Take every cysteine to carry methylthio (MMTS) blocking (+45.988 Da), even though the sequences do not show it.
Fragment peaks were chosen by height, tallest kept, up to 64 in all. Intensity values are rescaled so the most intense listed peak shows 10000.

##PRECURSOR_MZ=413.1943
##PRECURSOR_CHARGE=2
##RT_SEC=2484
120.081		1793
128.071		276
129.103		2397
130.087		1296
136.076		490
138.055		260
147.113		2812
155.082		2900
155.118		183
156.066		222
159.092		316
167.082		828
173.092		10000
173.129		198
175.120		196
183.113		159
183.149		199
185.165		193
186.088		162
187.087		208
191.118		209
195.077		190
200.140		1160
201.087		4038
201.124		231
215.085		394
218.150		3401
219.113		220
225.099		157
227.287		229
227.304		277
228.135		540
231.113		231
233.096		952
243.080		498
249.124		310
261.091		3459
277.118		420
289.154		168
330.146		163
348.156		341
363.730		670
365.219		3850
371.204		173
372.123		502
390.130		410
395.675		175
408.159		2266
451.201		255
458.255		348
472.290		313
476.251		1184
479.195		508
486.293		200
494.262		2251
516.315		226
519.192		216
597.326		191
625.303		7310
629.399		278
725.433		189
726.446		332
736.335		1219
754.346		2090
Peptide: AEMEFAK
Chance of being right: 99%
Monoisotopic mass: 824.3738 Da; Mass error: +0.3 ppm; Precursor neutral mass: 824.374 Da
Ion assignments:
120.081 immonium F
129.103 y(1)-H2O
130.087 y(1)-NH3
147.113 y(1)
173.092 a(2)
191.118 int FA-CO
200.140 y(2)-H2O
201.087 b(2)
201.124 y(2)-NH3
218.150 y(2)
219.113 int FA
233.096 int EM-CO
243.080 int EM-H2O
249.124 int EF-CO
261.091 int EM
277.118 int EF
330.146 int EFA-H2O
348.156 int EFA
365.219 y(3)
372.123 int EME-H2O
390.130 int EME
408.159 int MEF
476.251 y(4)-H2O
479.195 int MEFA
494.262 y(4)
625.303 y(5)
736.335 y(6)-H2O
754.346 y(6)

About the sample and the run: The sample was prepared from Arabidopsis thaliana. Sample details: strain: Col-0; material: seedlings, 7-day-old; extract: streptavidin pull-down of biotinylated proteins, on-bead trypsin digest. Cleaved with trypsin. The measurements used Orbitrap Exploris 480 as the mass spectrometer and HCD for fragmentation.